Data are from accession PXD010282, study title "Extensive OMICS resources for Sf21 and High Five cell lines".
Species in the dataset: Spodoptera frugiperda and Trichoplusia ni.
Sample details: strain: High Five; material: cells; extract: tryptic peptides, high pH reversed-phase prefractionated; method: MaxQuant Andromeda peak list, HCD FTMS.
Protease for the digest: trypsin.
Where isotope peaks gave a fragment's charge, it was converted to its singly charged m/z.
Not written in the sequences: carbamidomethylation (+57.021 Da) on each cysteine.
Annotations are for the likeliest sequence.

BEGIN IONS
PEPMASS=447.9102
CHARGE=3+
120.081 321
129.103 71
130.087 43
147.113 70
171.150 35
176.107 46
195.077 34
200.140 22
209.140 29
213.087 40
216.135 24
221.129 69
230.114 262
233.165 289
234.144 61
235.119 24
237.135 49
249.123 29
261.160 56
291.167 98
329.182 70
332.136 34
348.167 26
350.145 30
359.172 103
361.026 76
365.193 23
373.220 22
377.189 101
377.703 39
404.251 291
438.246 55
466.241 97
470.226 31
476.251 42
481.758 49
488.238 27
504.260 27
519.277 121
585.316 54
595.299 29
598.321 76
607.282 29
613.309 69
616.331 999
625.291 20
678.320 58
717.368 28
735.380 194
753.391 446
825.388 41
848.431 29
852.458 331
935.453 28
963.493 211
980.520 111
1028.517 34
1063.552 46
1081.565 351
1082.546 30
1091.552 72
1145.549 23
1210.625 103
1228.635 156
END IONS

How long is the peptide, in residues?
Length: 12 residues.

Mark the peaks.
616.331 = y6, 753.391 = y7, 1081.565 = y10, 852.458 = y8, 120.081 = imm(F), 404.251 = y4, 233.165 = a2, 230.114 = int(TQ), 963.493 = y9-NH3, 735.380 = y7-H2O, 1228.635 = y11, 519.277 = y5, 980.520 = y9, 1210.625 = y11-H2O, 291.167 = y3, 466.241 = int(TQVH), 1091.552 = b10-NH3, 129.103 = y1-H2O, 329.182 = int(TQV), 147.113 = y1, 221.129 = int(FT-CO), 234.144 = y2, 261.160 = b2, 481.758 = y9-H2O(2+), 237.135 = int(VH), 1063.552 = y10-H2O, 130.087 = y1-NH3, 476.251 = int(FTQV), 213.087 = int(PD), 470.226 = int(PDLGS), 350.145 = int(HPD), 249.123 = int(FT), 209.140 = int(VH-CO), 235.119 = int(HP), 216.135 = y2-H2O, 365.193 = int(QVH)

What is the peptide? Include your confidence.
{"IFTQVHPDLGSK": 0.99}

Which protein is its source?
Catalase (LOC118262513, A0A9E8G8F3, Spodoptera frugiperda), residues 481 to 492; number of other genes with the same peptide: 2.